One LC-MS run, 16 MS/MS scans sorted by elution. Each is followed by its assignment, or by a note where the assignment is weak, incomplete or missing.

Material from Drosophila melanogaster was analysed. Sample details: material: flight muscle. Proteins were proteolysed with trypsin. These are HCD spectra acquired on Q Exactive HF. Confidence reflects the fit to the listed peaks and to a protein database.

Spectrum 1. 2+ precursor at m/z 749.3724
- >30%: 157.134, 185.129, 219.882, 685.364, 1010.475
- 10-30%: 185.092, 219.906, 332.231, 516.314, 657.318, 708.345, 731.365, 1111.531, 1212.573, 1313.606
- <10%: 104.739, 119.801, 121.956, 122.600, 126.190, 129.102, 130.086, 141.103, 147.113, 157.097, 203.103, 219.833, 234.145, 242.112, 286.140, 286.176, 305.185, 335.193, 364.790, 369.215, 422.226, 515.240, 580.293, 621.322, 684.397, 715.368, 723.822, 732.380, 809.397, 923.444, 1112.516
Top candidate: AITTTSNTSSSDK(cam)K, 75%
Fragment matches:
- 129.102: y1-H2O
- 130.086: y1-NH3
- 147.113: y1
- 157.134: a2
- 185.092: internal TT-H2O
- 185.129: b2
- 203.103: internal TT
- 286.176: b3
- 332.231: y2
- 369.215: b4-H2O
- 621.322: y5
- 657.318: y12²⁺
- 708.345: y6
- 809.397: y7
- 923.444: y8
- 1010.475: y9
- 1111.531: y10
- 1212.573: y11
- 1313.606: y12

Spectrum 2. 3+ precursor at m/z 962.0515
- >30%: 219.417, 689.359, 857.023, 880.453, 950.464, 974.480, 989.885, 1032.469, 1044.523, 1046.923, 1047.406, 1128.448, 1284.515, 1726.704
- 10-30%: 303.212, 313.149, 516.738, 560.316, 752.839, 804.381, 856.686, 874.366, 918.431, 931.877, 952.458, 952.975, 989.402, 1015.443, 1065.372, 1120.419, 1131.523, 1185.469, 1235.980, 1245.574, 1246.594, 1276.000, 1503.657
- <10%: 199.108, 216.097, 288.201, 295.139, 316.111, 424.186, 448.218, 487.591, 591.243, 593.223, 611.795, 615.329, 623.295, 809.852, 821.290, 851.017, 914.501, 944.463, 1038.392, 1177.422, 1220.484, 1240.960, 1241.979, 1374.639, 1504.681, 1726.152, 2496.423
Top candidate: GEEPTNYDDDEDEENVNNDEQERK isolated at M+1, 99%
Mods: none
Matched intensity: 47%
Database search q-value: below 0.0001
From protein: LD12946p (MSBP, Q9VXM4)
Fragment matches:
- 199.108: internal PT
- 216.097: internal TN
- 295.139: internal PTN-H2O
- 303.212: y2
- 313.149: internal PTN
- 316.111: b3
- 516.738: y8²⁺
- 560.316: y4
- 591.243: internal PTNYD
- 623.295: y10²⁺
- 689.359: y5
- 804.381: y6
- 809.852: y13²⁺
- 874.366: y14²⁺
- 918.431: y7
- 931.877: y15²⁺
- 989.402: y16²⁺
- 1015.443: y8-NH3
- 1032.469: y8
- 1038.392: y17-NH3²⁺
- 1046.923: y17²⁺
- 1128.448: y18²⁺
- 1131.523: y9
- 1185.469: y19²⁺
- 1235.980: y20²⁺
- 1245.574: y10
- 1276.000: y21-NH3²⁺
- 1284.515: y21²⁺
- 1374.639: y11
- 1503.657: y12

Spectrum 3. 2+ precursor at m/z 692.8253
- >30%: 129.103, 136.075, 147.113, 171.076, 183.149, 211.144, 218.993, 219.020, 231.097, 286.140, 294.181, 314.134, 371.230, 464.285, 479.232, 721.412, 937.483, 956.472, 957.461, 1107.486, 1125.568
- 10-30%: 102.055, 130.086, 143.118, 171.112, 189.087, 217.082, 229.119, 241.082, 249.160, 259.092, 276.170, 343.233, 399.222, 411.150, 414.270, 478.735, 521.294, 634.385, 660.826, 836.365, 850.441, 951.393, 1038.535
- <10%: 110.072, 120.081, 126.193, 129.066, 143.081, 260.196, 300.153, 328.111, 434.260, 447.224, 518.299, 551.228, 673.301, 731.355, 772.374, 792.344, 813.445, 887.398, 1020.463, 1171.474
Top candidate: EESTSESLSSSLK isolated at M+1, 90%
Mods: none
Matched intensity: 25%
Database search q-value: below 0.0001
From protein: Microtubule-associated protein futsch (futsch, Q9W596)
Fragment matches:
- 102.055: a1
- 129.103: y1-H2O
- 130.086: y1-NH3
- 147.113: y1
- 231.097: a2
- 241.082: b2-H2O
- 259.092: b2
- 260.196: y2
- 328.111: b3-H2O
- 434.260: y4
- 521.294: y5
- 634.385: y6
- 721.412: y7
- 850.441: y8
- 937.483: y9
- 1038.535: y10
- 1125.568: y11

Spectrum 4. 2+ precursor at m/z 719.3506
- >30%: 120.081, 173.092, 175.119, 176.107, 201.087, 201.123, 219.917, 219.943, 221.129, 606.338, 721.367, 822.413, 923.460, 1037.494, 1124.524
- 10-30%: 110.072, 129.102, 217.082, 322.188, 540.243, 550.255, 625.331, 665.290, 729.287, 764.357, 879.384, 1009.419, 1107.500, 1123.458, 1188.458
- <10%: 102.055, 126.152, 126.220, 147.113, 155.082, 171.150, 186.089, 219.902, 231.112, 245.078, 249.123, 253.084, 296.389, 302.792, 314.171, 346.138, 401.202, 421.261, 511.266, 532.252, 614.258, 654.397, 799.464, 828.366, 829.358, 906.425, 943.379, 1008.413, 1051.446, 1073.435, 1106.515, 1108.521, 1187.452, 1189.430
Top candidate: AEISNTTN(deam)GQVFR, 99%
Mods: deamidation on N8
Matched intensity: 57%
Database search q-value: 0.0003
From protein: Bifunctional phosphoribosylaminoimidazole carboxylase/phosphoribosylaminoimidazole succinocarboxamide synthetase (Paics, Q9I7S8)
Fragment matches:
- 102.055: imm(E)
- 120.081: imm(F)
- 173.092: a2
- 175.119: y1
- 186.089: internal GQ
- 201.087: b2
- 201.123: internal IS
- 217.082: internal TN(deam)
- 314.171: b3
- 322.188: y2
- 401.202: b4
- 421.261: y3
- 606.338: y5
- 721.367: y6
- 822.413: y7
- 906.425: y8-NH3
- 923.460: y8
- 1037.494: y9
- 1106.515: y10-H2O
- 1107.500: y10-NH3
- 1124.524: y10

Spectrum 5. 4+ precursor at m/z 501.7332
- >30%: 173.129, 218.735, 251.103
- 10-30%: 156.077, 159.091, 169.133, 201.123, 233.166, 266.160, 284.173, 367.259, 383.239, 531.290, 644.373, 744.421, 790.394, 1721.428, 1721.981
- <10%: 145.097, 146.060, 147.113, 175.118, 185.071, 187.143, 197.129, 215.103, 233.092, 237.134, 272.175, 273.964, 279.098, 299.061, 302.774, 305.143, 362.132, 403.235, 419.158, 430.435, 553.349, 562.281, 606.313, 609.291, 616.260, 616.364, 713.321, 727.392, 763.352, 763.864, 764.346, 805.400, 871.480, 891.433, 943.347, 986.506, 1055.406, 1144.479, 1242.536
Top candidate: TVDYTADDHN(deam)GFNAVVHK, 98%
Mods: deamidation on N10
Matched intensity: 30%
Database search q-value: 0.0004
From protein: GEO11286p1 (CG7072, Q5U126)
Fragment matches:
- 147.113: y1
- 173.129: a2
- 201.123: b2
- 266.160: y2-H2O
- 284.173: y2
- 383.239: y3
- 553.349: y5
- 562.281: y10²⁺
- 763.352: y14²⁺
- 871.480: y8
- 986.506: y9

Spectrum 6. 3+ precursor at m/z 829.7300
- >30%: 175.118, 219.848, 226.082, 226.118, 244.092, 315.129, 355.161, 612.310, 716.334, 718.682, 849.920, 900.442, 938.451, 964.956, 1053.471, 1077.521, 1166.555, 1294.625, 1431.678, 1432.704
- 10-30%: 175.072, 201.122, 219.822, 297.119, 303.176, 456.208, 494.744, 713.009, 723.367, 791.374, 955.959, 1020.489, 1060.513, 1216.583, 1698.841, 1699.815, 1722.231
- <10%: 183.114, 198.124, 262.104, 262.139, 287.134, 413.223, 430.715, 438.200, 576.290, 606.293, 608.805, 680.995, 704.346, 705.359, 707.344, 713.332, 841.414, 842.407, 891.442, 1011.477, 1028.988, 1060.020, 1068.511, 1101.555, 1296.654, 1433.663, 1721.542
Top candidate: SSSAPQETPAVHQIDFSQYTHR isolated at M+1, 99%
Mods: none
Matched intensity: 63%
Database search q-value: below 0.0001
Fragment matches:
- 175.072: b2
- 175.118: y1
- 198.124: internal PQ-CO
- 226.118: internal PQ
- 244.092: b3-H2O
- 262.104: b3
- 315.129: b4-H2O
- 355.161: internal PQE
- 413.223: y3
- 456.208: internal PQET
- 576.290: y4
- 704.346: y5
- 707.344: y11-H2O²⁺
- 716.334: y11²⁺
- 791.374: y6
- 841.414: y14-NH3²⁺
- 849.920: y14²⁺
- 891.442: y15-H2O²⁺
- 900.442: y15²⁺
- 938.451: y7
- 955.959: b18²⁺
- 964.956: y16²⁺
- 1020.489: y17-NH3²⁺
- 1028.988: y17²⁺
- 1053.471: y8
- 1068.511: y18-H2O²⁺
- 1077.521: y18²⁺
- 1166.555: y9
- 1294.625: y10
- 1431.678: y11
- 1698.841: y14

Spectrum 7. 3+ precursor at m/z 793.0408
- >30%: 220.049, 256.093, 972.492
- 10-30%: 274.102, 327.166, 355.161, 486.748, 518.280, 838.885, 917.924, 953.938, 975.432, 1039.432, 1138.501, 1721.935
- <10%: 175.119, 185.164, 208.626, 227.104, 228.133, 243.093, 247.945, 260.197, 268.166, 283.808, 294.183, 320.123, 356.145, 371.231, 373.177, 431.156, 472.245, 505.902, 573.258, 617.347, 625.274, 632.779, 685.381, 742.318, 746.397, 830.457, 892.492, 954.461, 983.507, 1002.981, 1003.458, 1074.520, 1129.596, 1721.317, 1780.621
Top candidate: ADSVVAGTPANEEAAPEEVEEIK with a sodium ion in place of a proton (+21.982 Da); the site is not settled, 40%
Fragment matches:
- 228.133: internal VAG
- 256.093: b3-H2O
- 260.197: y2
- 274.102: b3
- 327.166: internal AGTP
- 355.161: b4-H2O
- 356.145: internal PEE
- 371.231: y3-H2O
- 373.177: b4
- 472.245: b5
- 486.748: y8²⁺
- 518.280: y4
- 617.347: y5
- 746.397: y6
- 838.885: y15²⁺
- 917.924: y17²⁺
- 954.461: y8-H2O
- 972.492: y8
- 1002.981: y19²⁺

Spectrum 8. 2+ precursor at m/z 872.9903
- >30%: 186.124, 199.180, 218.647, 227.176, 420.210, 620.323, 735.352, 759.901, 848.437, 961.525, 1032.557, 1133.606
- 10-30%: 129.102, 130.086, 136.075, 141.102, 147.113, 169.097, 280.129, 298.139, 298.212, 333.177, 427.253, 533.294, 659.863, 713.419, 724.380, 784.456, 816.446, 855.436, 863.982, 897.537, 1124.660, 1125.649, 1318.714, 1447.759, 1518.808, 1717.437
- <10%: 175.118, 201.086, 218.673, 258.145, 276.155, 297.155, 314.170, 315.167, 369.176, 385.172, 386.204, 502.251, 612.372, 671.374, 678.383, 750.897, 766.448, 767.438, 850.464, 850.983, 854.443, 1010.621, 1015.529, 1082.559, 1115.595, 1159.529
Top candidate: LLAEK(cam)TALLDSLSGEK, 90%
Mods: carbamidomethylation on K5
Matched intensity: 75%
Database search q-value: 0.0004
Fragment matches:
- 129.102: y1-H2O
- 130.086: y1-NH3
- 147.113: y1
- 199.180: a2
- 201.086: internal AE
- 227.176: b2
- 258.145: y2-H2O
- 276.155: y2
- 298.212: b3
- 314.170: internal LAE
- 315.167: y3-H2O
- 333.177: y3
- 386.204: internal AEK(cam)
- 420.210: y4
- 427.253: b4
- 533.294: y5
- 612.372: b5
- 620.323: y6
- 659.863: y12²⁺
- 713.419: b6
- 724.380: y13²⁺
- 735.352: y7
- 750.897: y14-H2O²⁺
- 759.901: y14²⁺
- 766.448: b7-H2O
- 767.438: b7-NH3
- 784.456: b7
- 816.446: y15²⁺
- 848.437: y8
- 863.982: p-H2O²⁺
- 897.537: b8
- 961.525: y9
- 1010.621: b9
- 1015.529: y10-NH3
- 1032.557: y10
- 1115.595: y11-H2O
- 1125.649: b10
- 1133.606: y11
- 1318.714: y12
- 1447.759: y13
- 1518.808: y14

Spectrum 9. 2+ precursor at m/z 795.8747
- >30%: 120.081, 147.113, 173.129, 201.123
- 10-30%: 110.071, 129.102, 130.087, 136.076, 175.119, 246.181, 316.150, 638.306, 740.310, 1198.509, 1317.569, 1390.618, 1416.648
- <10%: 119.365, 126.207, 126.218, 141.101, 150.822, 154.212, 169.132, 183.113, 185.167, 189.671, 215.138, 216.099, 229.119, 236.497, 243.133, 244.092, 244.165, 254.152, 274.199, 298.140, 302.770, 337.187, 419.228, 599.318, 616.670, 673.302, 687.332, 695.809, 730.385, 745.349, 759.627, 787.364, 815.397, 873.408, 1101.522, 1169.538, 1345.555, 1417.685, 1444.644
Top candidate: SIDSSLDWSANFVK, carrying a sodium ion in place of a proton (+21.982 Da) at an undetermined site, 90%
Fragment matches:
- 120.081: imm(F)
- 129.102: y1-H2O
- 130.087: y1-NH3
- 147.113: y1
- 173.129: a2
- 183.113: b2-H2O
- 201.123: b2
- 229.119: internal ID
- 246.181: y2
- 298.140: b3-H2O
- 316.150: b3
- 638.306: y11²⁺
- 695.809: y12²⁺
- 740.310: b7
- 787.364: p-NH3²⁺
- 1101.522: y9
- 1198.509: b11
- 1317.569: a12
- 1345.555: b12
- 1390.618: y12
- 1444.644: b13

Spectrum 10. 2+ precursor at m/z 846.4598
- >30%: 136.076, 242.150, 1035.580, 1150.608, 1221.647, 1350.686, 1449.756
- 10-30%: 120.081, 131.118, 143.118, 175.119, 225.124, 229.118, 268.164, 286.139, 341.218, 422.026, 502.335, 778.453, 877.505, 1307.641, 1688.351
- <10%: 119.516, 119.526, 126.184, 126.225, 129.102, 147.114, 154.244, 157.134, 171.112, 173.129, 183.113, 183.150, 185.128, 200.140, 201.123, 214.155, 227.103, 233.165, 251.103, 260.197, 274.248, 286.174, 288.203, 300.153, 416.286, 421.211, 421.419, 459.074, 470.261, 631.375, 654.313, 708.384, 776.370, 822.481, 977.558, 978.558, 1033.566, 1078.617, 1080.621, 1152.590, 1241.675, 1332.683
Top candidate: IQVEADGTVFETILR isolated at M+1, 99%
Mods: none
Matched intensity: 61%
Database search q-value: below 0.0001
Fragment matches:
- 120.081: imm(F)
- 173.129: internal TV-CO
- 175.119: y1
- 183.113: internal TV-H2O
- 201.123: internal TV
- 214.155: a2
- 225.124: b2-NH3
- 229.118: internal VE
- 242.150: b2
- 288.203: y2
- 300.153: internal VEA
- 341.218: b3
- 470.261: b4
- 502.335: y4
- 631.375: y5
- 778.453: y6
- 877.505: y7
- 978.558: y8
- 1035.580: y9
- 1150.608: y10
- 1221.647: y11
- 1332.683: y12-H2O
- 1350.686: y12
- 1449.756: y13

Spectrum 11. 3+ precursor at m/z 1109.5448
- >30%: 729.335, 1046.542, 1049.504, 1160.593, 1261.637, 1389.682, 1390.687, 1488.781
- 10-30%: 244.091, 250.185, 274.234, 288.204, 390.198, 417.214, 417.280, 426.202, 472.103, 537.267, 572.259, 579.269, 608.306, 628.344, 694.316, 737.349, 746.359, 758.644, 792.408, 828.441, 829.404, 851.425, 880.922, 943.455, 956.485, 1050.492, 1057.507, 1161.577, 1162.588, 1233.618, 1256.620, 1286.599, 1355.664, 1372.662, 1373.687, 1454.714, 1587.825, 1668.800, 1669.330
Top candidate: LYGHSHFISDVVLSSDGNYALSGSWDQTLR isolated at M+2, 60%
Fragment matches:
- 288.204: y2
- 579.269: b10²⁺
- 608.306: y11-H2O²⁺
- 1049.504: y9
- 1162.588: y10
- 1233.618: y11
- 1256.620: b11
- 1355.664: b12

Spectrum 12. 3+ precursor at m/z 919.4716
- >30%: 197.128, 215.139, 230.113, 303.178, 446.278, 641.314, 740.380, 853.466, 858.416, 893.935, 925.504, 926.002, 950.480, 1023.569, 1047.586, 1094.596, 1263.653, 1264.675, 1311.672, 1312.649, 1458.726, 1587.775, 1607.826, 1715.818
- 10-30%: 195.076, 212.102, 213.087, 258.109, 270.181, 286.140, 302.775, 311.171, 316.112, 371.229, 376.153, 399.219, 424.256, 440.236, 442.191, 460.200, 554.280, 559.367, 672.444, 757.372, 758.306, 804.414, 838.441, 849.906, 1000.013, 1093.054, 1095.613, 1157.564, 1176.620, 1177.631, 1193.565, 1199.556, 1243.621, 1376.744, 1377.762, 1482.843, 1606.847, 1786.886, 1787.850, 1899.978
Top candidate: GVLTAEDAVLAQEFGC(cam)AGLIVSNHGAR isolated at M+1, 99%
Mods: carbamidomethylation on C16
Matched intensity: 61%
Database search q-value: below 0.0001
Fragment matches:
- 197.128: internal LT-H2O
- 215.139: internal LT
- 230.113: internal QE-CO
- 258.109: internal QE
- 270.181: b3
- 286.140: internal DAV
- 303.178: y3
- 316.112: internal AED
- 371.229: b4
- 424.256: b5-H2O
- 440.236: y4
- 554.280: y5
- 641.314: y6
- 740.380: y7
- 757.372: b8
- 838.441: b9-H2O
- 849.906: y16-NH3²⁺
- 853.466: y8
- 858.416: y16²⁺
- 893.935: y17²⁺
- 950.480: y18²⁺
- 1000.013: y19²⁺
- 1023.569: y10
- 1093.054: y21²⁺
- 1094.596: y11
- 1157.564: y22²⁺
- 1243.621: y24²⁺
- 1311.672: y13
- 1458.726: y14
- 1587.775: y15
- 1715.818: y16
- 1786.886: y17

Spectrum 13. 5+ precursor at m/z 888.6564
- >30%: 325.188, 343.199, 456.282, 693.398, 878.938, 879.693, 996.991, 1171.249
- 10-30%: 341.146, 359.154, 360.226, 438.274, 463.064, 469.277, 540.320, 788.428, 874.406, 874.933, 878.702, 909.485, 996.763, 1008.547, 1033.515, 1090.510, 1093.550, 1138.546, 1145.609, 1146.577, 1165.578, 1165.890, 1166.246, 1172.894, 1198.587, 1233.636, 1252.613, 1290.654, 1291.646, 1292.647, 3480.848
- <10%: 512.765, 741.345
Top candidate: SALALIDGSVPWDMHRPLQESC(cam)TLQLLNFHVSEPHVVNK isolated at M+1, 55%
Fragment matches:
- 325.188: b4-H2O
- 343.199: b4
- 359.154: internal DGSV
- 360.226: y3
- 438.274: b5-H2O
- 456.282: b5
- 469.277: internal QLLN
- 693.398: y6
- 909.485: y8
- 1008.547: y9
- 1145.609: y10
- 1171.249: y29³⁺
- 1290.654: y33³⁺

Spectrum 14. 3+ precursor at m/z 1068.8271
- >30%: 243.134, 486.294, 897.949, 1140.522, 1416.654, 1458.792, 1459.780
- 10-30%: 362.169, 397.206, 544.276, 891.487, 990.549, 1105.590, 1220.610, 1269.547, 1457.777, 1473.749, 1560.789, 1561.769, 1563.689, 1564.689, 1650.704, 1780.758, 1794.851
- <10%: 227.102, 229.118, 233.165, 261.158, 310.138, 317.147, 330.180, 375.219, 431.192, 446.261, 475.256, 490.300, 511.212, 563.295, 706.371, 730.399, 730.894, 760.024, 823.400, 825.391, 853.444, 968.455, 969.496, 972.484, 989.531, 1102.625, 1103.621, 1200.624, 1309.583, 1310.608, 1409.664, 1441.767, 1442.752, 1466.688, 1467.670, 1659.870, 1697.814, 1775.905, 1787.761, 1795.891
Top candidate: SIETAC(cam)HNGPDSC(cam)TISGPVDDVAQFVADLK isolated at M+1, 75%; SIETAC(cam)HN(deam)GPDSC(cam)TISGPVDDVAQFVADLK, 15%
From protein: Fatty acid synthase (FASN3, Q7PLB8)
Fragment matches (first sequence):
- 375.219: y3
- 446.261: y4
- 891.487: y8
- 990.549: y9
- 1105.590: y10
- 1220.610: y11
- 1473.749: y14
- 1560.789: y15
- 1787.761: b17

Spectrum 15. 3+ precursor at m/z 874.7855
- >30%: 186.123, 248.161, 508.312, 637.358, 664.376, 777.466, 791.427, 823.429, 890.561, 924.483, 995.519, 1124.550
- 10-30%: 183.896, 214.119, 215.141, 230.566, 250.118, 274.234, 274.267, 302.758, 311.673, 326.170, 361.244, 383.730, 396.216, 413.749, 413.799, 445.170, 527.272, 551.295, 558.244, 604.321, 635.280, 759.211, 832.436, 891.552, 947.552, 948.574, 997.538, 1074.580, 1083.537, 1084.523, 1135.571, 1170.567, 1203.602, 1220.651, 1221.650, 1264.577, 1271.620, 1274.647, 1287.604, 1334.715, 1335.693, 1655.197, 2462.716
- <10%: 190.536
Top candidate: NVVTHLLLGSGENYEATWEFLTK isolated at M+1, 98%
Mods: none
Matched intensity: 60%
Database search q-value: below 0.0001
From protein: ORF (ORF, Q8I7Q1)
Fragment matches:
- 186.123: a2
- 214.119: b2
- 215.141: internal LT
- 248.161: y2
- 361.244: y3
- 508.312: y4
- 551.295: b5
- 637.358: y5
- 664.376: b6
- 777.466: b7
- 823.429: y6
- 890.561: b8
- 924.483: y7
- 947.552: b9
- 995.519: y8
- 1074.580: b11-NH3
- 1124.550: y9
- 1220.651: b12
- 1221.650: b12 isotope
- 1287.604: y10
- 1334.715: b13

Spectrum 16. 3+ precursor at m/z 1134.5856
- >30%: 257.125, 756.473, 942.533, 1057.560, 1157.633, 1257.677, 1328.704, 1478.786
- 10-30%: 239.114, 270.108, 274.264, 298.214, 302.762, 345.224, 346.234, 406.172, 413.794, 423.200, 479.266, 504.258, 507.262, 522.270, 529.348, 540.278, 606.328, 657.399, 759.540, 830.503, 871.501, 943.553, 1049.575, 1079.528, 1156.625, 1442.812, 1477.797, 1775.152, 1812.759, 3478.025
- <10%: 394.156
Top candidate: QQPSVPFYVVTQGEGPDQLATVDADVQAILGR isolated at M+3, 90%
Mods: none
Matched intensity: 70%
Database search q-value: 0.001
From protein: Neurotactin (Nrt, P23654)
Fragment matches:
- 239.114: b2-H2O
- 257.125: b2
- 270.108: internal GPD
- 298.214: internal AIL
- 345.224: y3
- 423.200: b4-H2O
- 507.262: internal VPFY
- 522.270: b5-H2O
- 529.348: y5
- 540.278: b5
- 606.328: internal PFYVV
- 657.399: y6
- 756.473: y7
- 871.501: y8
- 942.533: y9
- 1057.560: y10
- 1156.625: y11
- 1157.633: y11 isotope
- 1257.677: y12
- 1328.704: y13